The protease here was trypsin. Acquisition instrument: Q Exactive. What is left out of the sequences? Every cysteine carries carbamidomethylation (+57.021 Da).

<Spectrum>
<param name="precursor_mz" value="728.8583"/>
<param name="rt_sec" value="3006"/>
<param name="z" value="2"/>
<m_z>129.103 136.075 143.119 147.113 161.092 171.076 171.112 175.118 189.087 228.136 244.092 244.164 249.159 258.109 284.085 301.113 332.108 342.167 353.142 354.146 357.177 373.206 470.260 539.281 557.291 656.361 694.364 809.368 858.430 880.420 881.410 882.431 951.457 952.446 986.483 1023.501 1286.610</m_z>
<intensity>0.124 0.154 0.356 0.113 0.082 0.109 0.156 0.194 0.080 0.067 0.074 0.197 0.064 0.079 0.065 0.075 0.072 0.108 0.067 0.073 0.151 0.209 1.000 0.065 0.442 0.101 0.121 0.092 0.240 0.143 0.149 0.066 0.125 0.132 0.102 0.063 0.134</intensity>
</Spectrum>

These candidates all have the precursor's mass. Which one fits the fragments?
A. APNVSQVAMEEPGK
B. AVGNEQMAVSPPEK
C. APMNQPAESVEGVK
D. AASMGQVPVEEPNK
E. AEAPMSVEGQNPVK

It's B: AVGNEQMAVSPPEK. b and y ions that find a matching peak: 1 for A, 10 for B, 1 for C, 1 for D and 1 for E.

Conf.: confident
Fragment matches: [(470.26, "y4"), (557.29, "y5"), (143.12, "a2"), (858.43, "y8"), (373.21, "y3"), (171.11, "b2"), (1286.61, "y12"), (129.10, "y1-H2O"), (147.11, "y1"), (986.48, "y9"), (656.36, "y6"), (258.11, "EQ internal"), (301.11, "GNE internal"), (244.09, "NE internal"), (228.14, "b3"), (882.43, "b9-H2O"), (539.28, "y5-H2O")]